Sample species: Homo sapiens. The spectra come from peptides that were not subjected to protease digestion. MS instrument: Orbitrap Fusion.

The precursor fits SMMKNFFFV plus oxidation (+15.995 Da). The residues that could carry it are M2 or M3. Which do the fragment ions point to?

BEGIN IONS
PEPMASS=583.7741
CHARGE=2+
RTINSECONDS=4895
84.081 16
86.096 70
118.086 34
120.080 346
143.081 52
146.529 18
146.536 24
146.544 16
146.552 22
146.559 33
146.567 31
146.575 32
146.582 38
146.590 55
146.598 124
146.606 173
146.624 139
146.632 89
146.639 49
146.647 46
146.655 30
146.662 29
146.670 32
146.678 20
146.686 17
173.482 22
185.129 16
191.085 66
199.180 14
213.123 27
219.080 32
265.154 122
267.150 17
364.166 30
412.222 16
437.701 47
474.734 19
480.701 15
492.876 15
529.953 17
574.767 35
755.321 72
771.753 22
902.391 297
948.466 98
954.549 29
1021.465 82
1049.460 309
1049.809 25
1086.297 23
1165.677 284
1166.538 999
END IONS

Modification at M3 explains b2 at 219.080, y7++ at 474.734 and y7 at 948.466; modification at M2 does not. The modified site is M3, giving SMM[Oxidation]KNFFFV.

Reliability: 98%
Fragment assignments: 84.081 = immonium K-NH3, 118.086 = y1, 120.080 = immonium F, 191.085 = a2, 219.080 = b2, 265.154 = y2, 412.222 = y3, 474.734 = y7++, 574.767 = prec-H2O++, 755.321 = b6, 902.391 = b7, 948.466 = y7, 1021.465 = a8, 1049.460 = b8, 1166.538 = prec